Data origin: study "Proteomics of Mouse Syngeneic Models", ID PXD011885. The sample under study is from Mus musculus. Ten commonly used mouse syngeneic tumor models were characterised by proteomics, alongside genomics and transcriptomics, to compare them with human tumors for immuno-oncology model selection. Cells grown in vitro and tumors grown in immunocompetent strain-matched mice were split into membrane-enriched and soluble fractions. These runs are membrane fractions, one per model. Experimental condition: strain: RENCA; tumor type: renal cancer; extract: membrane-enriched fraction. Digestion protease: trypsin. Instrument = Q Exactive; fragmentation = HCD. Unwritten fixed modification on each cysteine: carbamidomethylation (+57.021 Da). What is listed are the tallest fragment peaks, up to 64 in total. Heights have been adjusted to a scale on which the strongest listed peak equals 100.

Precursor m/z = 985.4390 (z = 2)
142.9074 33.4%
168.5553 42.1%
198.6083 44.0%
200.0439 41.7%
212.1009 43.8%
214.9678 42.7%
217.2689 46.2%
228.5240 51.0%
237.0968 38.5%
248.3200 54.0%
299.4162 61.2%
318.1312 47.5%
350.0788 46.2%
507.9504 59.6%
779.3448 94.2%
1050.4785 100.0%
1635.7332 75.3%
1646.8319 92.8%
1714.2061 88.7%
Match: ETSICTDLDGVALCQCK
Confidence: tentative
Measured neutral mass: 1968.863 Da
Peak labels: 779.34 (y6+) | 1050.48 (y9+) | 318.13 (b3+) | 1635.73 (y14-NH3+)